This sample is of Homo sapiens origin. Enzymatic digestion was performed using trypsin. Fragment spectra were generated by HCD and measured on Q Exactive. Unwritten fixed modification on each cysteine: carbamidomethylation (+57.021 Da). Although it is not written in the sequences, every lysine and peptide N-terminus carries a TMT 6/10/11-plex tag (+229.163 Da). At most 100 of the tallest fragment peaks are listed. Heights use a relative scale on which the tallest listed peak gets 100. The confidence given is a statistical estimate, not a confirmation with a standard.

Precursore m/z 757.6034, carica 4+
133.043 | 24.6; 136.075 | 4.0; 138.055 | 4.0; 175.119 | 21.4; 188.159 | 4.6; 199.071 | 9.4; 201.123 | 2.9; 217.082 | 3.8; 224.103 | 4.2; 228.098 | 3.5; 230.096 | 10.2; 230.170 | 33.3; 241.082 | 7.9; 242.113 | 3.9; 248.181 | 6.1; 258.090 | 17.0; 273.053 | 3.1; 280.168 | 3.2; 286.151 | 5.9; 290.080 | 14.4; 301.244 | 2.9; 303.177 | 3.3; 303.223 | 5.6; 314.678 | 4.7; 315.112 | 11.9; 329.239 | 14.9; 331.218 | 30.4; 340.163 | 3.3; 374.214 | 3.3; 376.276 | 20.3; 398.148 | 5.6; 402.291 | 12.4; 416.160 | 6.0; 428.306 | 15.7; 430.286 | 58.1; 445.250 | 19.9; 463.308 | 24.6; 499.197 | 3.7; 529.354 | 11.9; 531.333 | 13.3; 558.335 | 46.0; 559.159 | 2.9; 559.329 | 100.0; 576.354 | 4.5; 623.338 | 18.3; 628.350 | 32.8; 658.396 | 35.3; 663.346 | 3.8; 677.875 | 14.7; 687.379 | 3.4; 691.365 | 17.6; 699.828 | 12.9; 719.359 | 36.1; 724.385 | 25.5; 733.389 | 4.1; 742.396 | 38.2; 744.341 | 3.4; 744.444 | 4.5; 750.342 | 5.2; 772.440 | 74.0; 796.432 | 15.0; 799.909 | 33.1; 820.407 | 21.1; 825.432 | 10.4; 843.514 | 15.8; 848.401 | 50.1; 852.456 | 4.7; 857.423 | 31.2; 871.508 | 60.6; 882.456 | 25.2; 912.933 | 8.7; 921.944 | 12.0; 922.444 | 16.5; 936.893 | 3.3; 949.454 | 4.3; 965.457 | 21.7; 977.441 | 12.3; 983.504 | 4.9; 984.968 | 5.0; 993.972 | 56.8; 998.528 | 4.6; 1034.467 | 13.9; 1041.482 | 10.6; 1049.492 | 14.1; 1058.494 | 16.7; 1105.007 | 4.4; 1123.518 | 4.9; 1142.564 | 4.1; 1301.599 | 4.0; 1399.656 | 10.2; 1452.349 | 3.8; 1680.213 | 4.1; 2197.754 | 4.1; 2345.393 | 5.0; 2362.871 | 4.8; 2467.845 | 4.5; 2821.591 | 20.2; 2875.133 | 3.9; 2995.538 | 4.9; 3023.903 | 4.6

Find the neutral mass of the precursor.
3026.384 Da, where the mass equals 4 times (m/z − 1.00728).

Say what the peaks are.
* 175.119 = y1
* 303.177 = y2
* 374.214 = y3
* 445.250 = y4
* 558.335 = y5
* 687.379 = y6
* 331.218 = b1
* 430.286 = b2
* 559.329 = b3
* 719.359 = b4
* 848.401 = b5
* 977.441 = b6
* 1034.467 = b7
* 286.151 = y2-NH3
* 998.528 = y9-CH4SO
* 303.223 = a1
* 402.291 = a2
* 531.333 = a3
* 691.365 = a4
* 820.407 = a5
* 949.454 = a6
* 133.043 = immonium C(cam)
* 230.170 = cleaved tag

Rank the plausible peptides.
TVECEEGSEDDESLREM[Oxidation]VELAAQR (confidence 0.90)

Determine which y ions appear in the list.
y1, y2, y3, y4, y5 and y6.

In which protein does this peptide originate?
Cleavage and polyadenylation specificity factor subunit 3 (CPSF3, Q9UKF6), residues 652 to 675.

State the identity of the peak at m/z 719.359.
At m/z 719.359 the ion is b4, which denotes the first 4 residues (TVEC), charge 1+.

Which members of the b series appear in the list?
b1, b2, b3, b4, b5, b6 and b7.